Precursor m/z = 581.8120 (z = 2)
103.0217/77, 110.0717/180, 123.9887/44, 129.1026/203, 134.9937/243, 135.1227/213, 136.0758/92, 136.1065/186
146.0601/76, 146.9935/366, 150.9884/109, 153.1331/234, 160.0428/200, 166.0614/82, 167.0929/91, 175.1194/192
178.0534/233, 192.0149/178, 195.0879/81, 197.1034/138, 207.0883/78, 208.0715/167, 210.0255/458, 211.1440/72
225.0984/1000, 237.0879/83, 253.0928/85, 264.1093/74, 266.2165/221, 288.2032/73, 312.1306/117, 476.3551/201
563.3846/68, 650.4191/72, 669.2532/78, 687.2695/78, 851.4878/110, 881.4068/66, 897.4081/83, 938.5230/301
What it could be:
1. SHSSNSSPIIK(+6) (firm, 99%)
Modified residues: a heavy SILAC label on K11 | Monoisotopic mass: 1161.6085 Da | Precursor error: +0.8 ppm | Cleavages seen: 7 of 10 | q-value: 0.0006 | Neutral mass: 1161.609 Da
What each peak is: 110.0717 -> Imm-H, 135.1227 -> y1-H2O, 136.1065 -> y1-NH3, 153.1331 -> y1, 197.1034 -> a2, 207.0883 -> b2-H2O, 211.1440 -> PI internal, 225.0984 -> b2, 266.2165 -> y2, 312.1306 -> b3, 476.3551 -> y4, 563.3846 -> y5, 650.4191 -> y6, 669.2532 -> b7-H2O, 687.2695 -> b7, 851.4878 -> y8, 897.4081 -> b9, 938.5230 -> y9

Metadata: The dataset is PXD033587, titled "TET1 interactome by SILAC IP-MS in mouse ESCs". Derived from Mus musculus. Recorded for this sample: material: embryonic stem cells; silac mix: Tet1 FLAG IP (light) vs empty vector IP (heavy). Digestion enzyme: trypsin. Run on LTQ Orbitrap Velos, fragmented with HCD.